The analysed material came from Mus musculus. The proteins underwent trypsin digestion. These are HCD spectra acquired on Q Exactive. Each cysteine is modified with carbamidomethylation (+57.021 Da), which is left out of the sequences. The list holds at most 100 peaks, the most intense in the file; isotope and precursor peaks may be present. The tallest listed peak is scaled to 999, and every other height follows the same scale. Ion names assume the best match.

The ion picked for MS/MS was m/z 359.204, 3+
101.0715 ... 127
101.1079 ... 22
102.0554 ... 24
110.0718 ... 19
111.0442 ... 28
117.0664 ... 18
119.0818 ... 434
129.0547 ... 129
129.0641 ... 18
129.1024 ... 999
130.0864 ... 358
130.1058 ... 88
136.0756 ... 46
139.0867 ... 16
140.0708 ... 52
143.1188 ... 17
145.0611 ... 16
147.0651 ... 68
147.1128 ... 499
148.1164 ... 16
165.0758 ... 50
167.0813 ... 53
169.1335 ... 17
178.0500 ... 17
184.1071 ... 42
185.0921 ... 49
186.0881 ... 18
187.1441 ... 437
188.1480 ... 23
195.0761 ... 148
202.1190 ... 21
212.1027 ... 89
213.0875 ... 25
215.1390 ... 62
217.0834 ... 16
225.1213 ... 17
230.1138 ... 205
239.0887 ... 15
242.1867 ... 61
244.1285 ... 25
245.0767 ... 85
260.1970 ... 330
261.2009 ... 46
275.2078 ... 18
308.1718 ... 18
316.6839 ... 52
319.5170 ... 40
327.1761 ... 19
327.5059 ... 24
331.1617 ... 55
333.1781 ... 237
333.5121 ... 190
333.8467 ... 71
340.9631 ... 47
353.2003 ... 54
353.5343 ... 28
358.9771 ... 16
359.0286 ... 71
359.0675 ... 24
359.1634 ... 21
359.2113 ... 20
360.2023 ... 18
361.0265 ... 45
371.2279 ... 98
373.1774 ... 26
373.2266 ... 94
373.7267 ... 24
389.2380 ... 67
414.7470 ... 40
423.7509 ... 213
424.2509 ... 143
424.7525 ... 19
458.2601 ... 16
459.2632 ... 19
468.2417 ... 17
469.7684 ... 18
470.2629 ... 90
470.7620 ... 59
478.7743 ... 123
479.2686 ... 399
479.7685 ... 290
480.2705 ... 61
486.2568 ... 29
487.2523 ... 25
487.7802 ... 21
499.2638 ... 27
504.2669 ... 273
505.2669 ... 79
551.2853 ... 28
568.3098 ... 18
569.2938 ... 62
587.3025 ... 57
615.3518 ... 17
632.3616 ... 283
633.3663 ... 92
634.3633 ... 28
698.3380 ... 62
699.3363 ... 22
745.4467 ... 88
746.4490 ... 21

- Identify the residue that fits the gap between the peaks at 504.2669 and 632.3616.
  Difference 128.0947, in line with lysine (K) (residue mass 128.0950).

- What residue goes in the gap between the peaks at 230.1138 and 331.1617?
  Between the peaks lies a gap of 101.0479, matching threonine (T), for which the residue mass is 101.0477.

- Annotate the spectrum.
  {"129.10": "y1-H2O", "147.11": "y1", "187.14": "int TL-CO", "479.27": "y8-NH3++", "130.09": "y1-NH3", "260.20": "y2", "479.77": "y8-NH3++ isotope", "632.36": "y5", "504.27": "y4", "423.75": "y7++", "230.11": "b2", "424.25": "y7++ isotope", "101.07": "Imm-Q", "478.77": "y8-H2O++", "371.23": "y3-H2O", "373.23": "y6++", "633.37": "y5 isotope", "212.10": "b2-H2O", "745.45": "y6", "130.11": "y1-H2O isotope", "245.08": "int DE", "505.27": "y4 isotope", "389.24": "y3", "215.14": "int TL", "242.19": "y2-H2O", "480.27": "y8-NH3++ 2nd isotope", "331.16": "b3", "353.20": "parent-H2O+++", "316.68": "y5++", "261.20": "y2 isotope", "414.75": "y7-H2O++", "486.26": "y4-H2O", "353.53": "parent-H2O+++ isotope", "244.13": "int KD", "213.09": "b2-NH3", "102.06": "Imm-E", "373.73": "y6++ isotope", "188.15": "int TL-CO isotope", "101.11": "Imm-K", "746.45": "y6 isotope", "487.78": "y8++", "202.12": "a2", "424.75": "y7++ 2nd isotope", "308.17": "y5-NH3++", "148.12": "y1 isotope", "217.08": "int DE-CO", "458.26": "int TLKD"}

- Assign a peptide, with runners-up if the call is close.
  TQTLKDELK
ID confidence: almost certain, 99%
Runners-up: nothing close

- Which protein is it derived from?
  Prostaglandin-H2 D-isomerase (Ptgds, O09114), residues 152 to 160.

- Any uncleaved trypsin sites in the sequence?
  Yes, 1: after K5.